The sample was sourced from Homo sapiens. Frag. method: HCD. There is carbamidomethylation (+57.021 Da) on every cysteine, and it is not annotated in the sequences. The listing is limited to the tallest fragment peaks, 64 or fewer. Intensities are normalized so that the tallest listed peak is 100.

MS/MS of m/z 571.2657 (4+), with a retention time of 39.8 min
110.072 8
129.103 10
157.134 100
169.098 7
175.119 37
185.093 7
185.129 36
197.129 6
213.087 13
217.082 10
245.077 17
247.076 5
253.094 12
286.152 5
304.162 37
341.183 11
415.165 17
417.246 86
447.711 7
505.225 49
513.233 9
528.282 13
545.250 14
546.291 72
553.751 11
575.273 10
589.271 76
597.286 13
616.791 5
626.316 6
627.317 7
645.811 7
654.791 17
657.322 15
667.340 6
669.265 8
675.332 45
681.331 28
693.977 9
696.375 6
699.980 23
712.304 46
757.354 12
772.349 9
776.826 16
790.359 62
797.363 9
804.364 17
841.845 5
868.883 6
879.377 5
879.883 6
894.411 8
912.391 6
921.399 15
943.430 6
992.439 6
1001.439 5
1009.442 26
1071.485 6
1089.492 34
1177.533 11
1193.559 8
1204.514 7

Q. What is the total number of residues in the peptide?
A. 20 residues in total.

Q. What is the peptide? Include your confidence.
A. ALPDKGDLMHDPAMDEELER
Confidence: 0.99

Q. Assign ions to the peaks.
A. [(175.119, "y1 +R"), (304.162, "y2 +E"), (417.246, "y3 +L"), (546.291, "y4 +E"), (675.332, "y5 +E"), (790.359, "y6 +D"), (921.399, "y7 +M"), (992.439, "y8 +A"), (1089.492, "y9 +P"), (545.250, "y9++"), (1204.514, "y10 +D"), (879.377, "y15++"), (943.430, "y16++ +K"), (699.980, "y18+++ +PD"), (185.129, "b2 +AL"), (1193.559, "b11"), (597.286, "b11++"), (645.811, "b12++ +P"), (681.331, "b13++ +A"), (804.364, "b15++ +MD"), (868.883, "b16++ +E"), (286.152, "y2-H2O"), (528.282, "y4-H2O"), (657.322, "y5-H2O"), (772.349, "y6-H2O"), (1071.485, "y9-H2O"), (157.134, "a2"), (169.098, "int. PA"), (185.093, "int. PD-CO"), (213.087, "int. PD"), (217.082, "int. DE-CO"), (245.077, "int. DE"), (247.076, "int. MD"), (253.094, "int. HD"), (341.183, "int. PDK"), (415.165, "int. DPAM"), (513.233, "int. PDKGD"), (626.316, "int. PDKGDL"), (110.072, "imm(H)"), (879.883, "y15++ isotope")]

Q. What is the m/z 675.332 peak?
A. The peak at m/z 675.332 belongs to y5, i.e. the last 5 residues (EELER), charge 1+.

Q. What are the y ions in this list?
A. y1, y2, y3, y4, y5, y6, y7, y8, y9, y10, y15, y16 and y18.

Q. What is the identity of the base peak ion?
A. m/z 157.134 is due to a2, that is, the first 2 residues (AL), charge 1+, minus CO.